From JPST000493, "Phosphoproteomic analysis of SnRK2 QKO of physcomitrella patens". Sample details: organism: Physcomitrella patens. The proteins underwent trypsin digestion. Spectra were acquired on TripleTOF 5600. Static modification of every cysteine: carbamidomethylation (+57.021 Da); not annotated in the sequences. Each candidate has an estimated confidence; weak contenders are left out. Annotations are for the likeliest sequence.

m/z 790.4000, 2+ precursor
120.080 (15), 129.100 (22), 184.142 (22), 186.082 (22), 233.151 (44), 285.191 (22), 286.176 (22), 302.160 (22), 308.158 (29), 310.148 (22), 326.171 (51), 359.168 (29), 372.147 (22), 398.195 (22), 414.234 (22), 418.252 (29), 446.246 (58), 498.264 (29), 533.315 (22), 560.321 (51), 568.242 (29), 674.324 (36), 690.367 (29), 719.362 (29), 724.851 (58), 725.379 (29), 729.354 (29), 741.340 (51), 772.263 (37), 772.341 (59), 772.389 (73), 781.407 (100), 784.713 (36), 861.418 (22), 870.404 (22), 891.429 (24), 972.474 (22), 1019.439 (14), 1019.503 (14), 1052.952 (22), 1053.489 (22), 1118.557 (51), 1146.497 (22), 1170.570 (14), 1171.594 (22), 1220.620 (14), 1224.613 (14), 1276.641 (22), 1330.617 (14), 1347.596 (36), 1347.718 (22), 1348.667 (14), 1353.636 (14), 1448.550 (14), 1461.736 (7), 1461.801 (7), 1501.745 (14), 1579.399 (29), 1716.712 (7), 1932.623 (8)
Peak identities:
* 120.080 = immonium F
* 233.151 = y2
* 286.176 = b3
* 414.234 = b4
* 719.362 = y7
* 772.389 = b7-H2O
* 781.407 = p-H2O^2
* 891.429 = y9
* 972.474 = b9-H2O
* 1019.503 = y10
* 1118.557 = b10
* 1276.641 = b12
* 1330.617 = b13-NH3
Proposed peptide: LATQFQTAEQSAATL
Confidence in the match: 99%
Modified residues: none
Molecular formula: C68H110N18O25
Precursor mass error: -2.2 ppm
Matched intensity: 27%
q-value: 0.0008
Neutral mass: 1578.785 Da
Stretches of unproven order: L1-T3, T7-A8, E9-Q10, S11-A12, T14-L15